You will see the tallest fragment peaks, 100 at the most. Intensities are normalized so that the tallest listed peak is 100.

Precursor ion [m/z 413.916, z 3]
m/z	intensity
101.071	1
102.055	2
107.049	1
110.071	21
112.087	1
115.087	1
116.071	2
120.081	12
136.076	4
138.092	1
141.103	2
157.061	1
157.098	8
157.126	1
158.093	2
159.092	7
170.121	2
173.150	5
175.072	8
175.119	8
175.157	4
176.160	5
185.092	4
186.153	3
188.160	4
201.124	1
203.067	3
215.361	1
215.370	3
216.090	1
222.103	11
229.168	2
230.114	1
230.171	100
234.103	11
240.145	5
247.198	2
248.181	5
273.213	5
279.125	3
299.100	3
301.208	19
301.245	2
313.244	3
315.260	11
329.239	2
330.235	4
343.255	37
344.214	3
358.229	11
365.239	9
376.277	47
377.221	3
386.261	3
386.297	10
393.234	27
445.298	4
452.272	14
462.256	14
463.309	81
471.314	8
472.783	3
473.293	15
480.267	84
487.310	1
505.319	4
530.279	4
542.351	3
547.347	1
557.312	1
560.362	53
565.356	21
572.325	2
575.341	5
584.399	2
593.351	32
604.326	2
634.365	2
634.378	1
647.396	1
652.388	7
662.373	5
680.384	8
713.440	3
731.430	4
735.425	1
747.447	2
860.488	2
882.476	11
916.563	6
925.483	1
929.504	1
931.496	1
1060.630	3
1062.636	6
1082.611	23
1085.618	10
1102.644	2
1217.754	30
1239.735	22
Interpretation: [TMT6plex]-YSLSPSK[TMT6plex] (0.99)
Mods: a TMT 6/10/11-plex tag on the N-terminus and a TMT 6/10/11-plex tag on K7 | Theoretical neutral mass: 1238.7276 Da | Bond coverage: 6 of 6 | Measured neutral mass: 1238.726 Da
Marked peaks:
ion	m/z
whole tag	230.171
b2	480.267
y2	463.309
y3	560.362
y1	376.277
b3	593.351
b1	393.234
precursor	1239.735
a3	565.356
a2	452.272
b2-18	462.256
a1	365.239
int(SP-28)	157.098
b4	680.384
a4	652.388
b3-18	575.341
b4-18	662.373
int(SP)	185.092
y2-18	445.298
imm. Y	136.076
y3-18	542.351
int(SL)	201.124
y4	647.396

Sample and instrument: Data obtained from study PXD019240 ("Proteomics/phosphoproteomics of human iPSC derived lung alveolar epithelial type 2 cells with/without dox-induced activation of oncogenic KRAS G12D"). Source organism: Homo sapiens. Sample details: strain: iPSC line with NKX2-1 GFP and SFTPC tdTomato reporters; material: iPSC-derived alveolar epithelial type 2 cells; genotype: doxycycline-inducible KRAS G12D in AAVS1; extract: whole proteome; tmt mix: doxycycline vs vehicle. Proteins were subjected to digestion with trypsin. The experiment used Q Exactive HF-X as its mass spectrometer. Charge deconvolution was applied to those fragments whose charge was readable.